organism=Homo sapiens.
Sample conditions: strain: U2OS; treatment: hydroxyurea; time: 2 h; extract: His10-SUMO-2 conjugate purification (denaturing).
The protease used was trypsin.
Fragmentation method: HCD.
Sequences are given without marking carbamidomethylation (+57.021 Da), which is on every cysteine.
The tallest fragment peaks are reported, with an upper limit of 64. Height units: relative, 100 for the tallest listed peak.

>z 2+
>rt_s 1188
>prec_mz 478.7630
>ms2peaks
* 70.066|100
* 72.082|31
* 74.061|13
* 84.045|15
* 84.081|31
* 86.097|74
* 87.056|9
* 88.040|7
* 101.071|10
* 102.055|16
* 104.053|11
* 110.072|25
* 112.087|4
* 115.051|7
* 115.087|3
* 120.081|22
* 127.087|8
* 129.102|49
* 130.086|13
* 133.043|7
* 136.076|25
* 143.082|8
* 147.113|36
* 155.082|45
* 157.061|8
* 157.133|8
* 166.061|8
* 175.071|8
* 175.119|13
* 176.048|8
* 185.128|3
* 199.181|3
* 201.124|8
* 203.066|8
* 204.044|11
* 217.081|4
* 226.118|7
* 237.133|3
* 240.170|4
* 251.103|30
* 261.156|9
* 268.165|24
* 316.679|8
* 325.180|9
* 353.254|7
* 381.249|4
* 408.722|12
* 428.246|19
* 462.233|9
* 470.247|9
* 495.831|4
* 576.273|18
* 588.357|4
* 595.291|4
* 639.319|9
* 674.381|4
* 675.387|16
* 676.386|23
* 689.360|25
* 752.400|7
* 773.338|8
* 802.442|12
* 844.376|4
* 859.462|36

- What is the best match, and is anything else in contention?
  PGLLNSNNK (confidence 99%)

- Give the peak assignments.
  70.07 imm. P, 86.10 imm. L/I, 129.10 y(1)-H2O, 155.08 b(2), 147.11 y(1), 859.46 y(8), 84.08 imm. K-NH3, 689.36 y(6), 268.17 b(3), 576.27 y(5), 130.09 y(1)-NH3, 802.44 y(7), 470.25 prec-NH3++, 87.06 imm. N, 261.16 y(2), 462.23 y(4), 127.09 a(2), 353.25 a(4), 381.25 b(4), 240.17 a(3)

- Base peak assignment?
  That peak, m/z 70.066, is imm. P: the immonium ion of proline.

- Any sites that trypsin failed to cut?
  Zero missed sites.